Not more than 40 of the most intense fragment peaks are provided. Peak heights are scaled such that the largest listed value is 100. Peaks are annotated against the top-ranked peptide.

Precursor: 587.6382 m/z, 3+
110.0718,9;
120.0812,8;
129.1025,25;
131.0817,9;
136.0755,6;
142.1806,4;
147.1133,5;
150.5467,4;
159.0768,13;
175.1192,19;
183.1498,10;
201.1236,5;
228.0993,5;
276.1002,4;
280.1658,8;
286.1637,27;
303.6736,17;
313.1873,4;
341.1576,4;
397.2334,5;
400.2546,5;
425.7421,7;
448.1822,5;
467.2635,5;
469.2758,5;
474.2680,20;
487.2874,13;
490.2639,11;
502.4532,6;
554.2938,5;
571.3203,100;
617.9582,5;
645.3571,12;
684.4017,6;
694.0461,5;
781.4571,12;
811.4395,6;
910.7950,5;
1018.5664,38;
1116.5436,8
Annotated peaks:
* 175.1192 = y1 +R
* 474.2680 = y4 +GLE
* 571.3203 = y5 +P
* 286.1637 = y5^2
* 684.4017 = y6 +L
* 781.4571 = y7 +P
* 1116.5436 = y10 +PAS(+79.97)
* 159.0768 = b2 +AS
* 645.3571 = b7
* 554.2938 = y5-NH3
* 425.7421 = y8-H3PO4^2
* 1018.5664 = y10-H3PO4
* 228.0993 = b3-H2O
* 490.2639 = b11-H3PO4^2
* 131.0817 = a2
* 400.2546 = TAKV internal
Possible identities:
- ASSTAKVPAS(+79.97)PLPGLER (very strong)
Molecular formula: C73H126N21O27P
Theoretical neutral mass: 1759.8870 Da
Error: +3.3 ppm
Matched intensity: 63%
Source protein: Serine/threonine-protein kinase MARK2 (MARK2, Q7KZI7)
Location: 447-463
Taxon: Homo sapiens
Precursor neutral mass: 1759.893 Da
Order taken from the database: A1-S2, S3-V7, P8-S10, G14-E16

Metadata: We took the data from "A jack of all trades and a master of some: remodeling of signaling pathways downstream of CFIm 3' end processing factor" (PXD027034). Biological source: Homo sapiens. Sample conditions: material: cultured cells (cell line). Tandem mass spectra were obtained on Q Exactive HF.